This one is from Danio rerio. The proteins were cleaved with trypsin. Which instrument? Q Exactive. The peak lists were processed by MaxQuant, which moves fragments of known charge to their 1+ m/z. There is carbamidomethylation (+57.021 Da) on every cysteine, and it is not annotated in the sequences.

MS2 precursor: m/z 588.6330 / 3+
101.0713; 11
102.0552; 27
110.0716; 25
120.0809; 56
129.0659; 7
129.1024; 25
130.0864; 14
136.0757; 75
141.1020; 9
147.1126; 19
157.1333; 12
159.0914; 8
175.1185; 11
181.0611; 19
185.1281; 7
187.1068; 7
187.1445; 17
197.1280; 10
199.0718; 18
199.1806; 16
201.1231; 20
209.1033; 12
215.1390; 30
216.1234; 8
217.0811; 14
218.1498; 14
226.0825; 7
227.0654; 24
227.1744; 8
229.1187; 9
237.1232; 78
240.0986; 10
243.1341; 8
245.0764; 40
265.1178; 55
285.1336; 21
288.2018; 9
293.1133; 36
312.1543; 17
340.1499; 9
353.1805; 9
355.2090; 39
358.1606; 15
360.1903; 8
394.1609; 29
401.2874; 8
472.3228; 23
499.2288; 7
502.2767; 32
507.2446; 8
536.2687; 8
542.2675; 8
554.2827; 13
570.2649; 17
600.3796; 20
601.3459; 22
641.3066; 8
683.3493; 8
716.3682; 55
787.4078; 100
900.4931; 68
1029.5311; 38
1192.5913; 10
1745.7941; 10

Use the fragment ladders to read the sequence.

Converting the precursor at m/z 588.6330 (3+) to neutral mass gives 1762.877 Da.

y ladder (C-terminus first), start = water + proton (19.018):
y1 147.1126: +128.0948 = K
y2 218.1498: +71.0372 = A
y3 355.2090: +137.0592 = H
y4 502.2767: +147.0677 = F
y5 601.3459: +99.0692 = V
y6 716.3682: +115.0223 = D
y7 787.4078: +71.0396 = A
y8 900.4931: +113.0853 = L/I
y9 1029.5311: +129.0380 = E
y10 1192.5913: +163.0602 = Y
From the end of the y ladder to the whole peptide (MH+): 571.29 = an unassigned stretch

Starting from a proton (1.007), the b series reads from the N-terminus:
b2 245.0764: +244.0691 = possibly D + E, or M(+15.99) + P
b3 358.1606: +113.0842 = L/I

Across the two ladders, b 358.1606 to the complement of y 1192.5913: 214.14 = possibly L/I + T

Result: [244.0691 Da]L[214.14 Da]YELADVFHAK, incomplete where a mass is shown. Each L may be isoleucine.

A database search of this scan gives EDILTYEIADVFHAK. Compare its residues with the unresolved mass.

Gap 244.0691 -> ED (244.070)
Gap 214.14 -> LT (214.132)
Calculated mass 1762.878 Da; observed 1762.877 Da.

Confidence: very high
Fragment matches:
mz,ion
102.0552,a1
110.0716,imm(H)
120.0809,imm(F)
129.1024,y1-H2O
130.0864,y1-NH3
136.0757,imm(Y)
147.1126,y1
157.1333,internal IA-CO
185.1281,internal IA
187.1445,internal LT-CO
197.1280,internal LT-H2O
199.1806,internal IL-CO
201.1231,y2-NH3
209.1033,internal HA
215.1390,internal LT
217.0811,a2
218.1498,y2
227.0654,b2-H2O
227.1744,internal IL
229.1187,internal DI
237.1232,internal TY-CO
243.1341,internal EI
245.0764,b2
265.1178,internal TY
285.1336,internal FH
293.1133,internal YE
340.1499,b3-H2O
355.2090,y3
358.1606,b3
394.1609,internal TYE
499.2288,internal DVFH
502.2767,y4
507.2446,internal LTYE
554.2827,b5-H2O
601.3459,y5
716.3682,y6
787.4078,y7
900.4931,y8
1029.5311,y9
1192.5913,y10